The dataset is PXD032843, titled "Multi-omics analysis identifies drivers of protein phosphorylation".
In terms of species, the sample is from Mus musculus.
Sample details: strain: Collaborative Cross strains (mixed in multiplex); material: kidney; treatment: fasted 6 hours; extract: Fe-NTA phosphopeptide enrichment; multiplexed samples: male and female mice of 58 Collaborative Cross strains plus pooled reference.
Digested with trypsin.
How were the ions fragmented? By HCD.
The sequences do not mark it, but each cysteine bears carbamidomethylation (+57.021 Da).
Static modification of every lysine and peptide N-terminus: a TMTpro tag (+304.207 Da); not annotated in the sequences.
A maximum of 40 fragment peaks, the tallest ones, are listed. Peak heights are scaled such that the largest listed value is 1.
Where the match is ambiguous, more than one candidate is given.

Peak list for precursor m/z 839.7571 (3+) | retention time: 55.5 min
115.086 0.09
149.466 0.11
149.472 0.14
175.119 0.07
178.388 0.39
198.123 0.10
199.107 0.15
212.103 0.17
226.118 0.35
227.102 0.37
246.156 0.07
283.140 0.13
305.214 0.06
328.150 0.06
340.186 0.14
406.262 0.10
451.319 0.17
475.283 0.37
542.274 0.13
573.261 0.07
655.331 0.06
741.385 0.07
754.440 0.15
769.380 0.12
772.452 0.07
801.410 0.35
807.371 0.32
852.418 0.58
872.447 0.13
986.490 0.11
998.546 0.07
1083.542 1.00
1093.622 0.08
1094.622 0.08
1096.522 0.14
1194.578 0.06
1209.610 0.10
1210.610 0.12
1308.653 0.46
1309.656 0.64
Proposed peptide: TS(ph)PVTPELPQPNAPTEVEAR
Chance of being right: 98%
Chemical formula: C100[13C]7H175N26[15N]2O39P
Calculated monoisotopic mass: 2516.2484 Da
Error: +0.4 ppm
From protein: F-box only protein 50 (Nccrp1, G3X9C2)
Position in protein: 42-61
Protein's organism: Mus musculus
Neutral mass: 2516.249 Da
Peak annotations:
- 175.119: y1 +R
- 246.156: y2 +A
- 801.410: y7
- 872.447: y8 +A
- 986.490: y9 +N
- 1083.542: y10 +P
- 542.274: y10++
- 1308.653: y12 +PQ
- 406.262: b1 +T
- 573.261: b2 +S(ph)
- 769.380: b4 +PV
- 1096.522: b7 +TPE
- 1209.610: b8 +L
- 1194.578: y11-NH3
- 475.283: b2-H3PO4
- 772.452: b5-H3PO4
- 852.418: b5-H2O
- 998.546: b7-H3PO4
- 741.385: a4
- 198.123: int PQ-CO
- 199.107: int TP
- 212.103: int PN
- 226.118: int PQ
- 227.102: int PE
- 283.140: int PNA
- 328.150: int TPE
- 340.186: int PEL
- 305.214: tag ion
- 1210.610: b8 isotope
- 1309.656: y12 isotope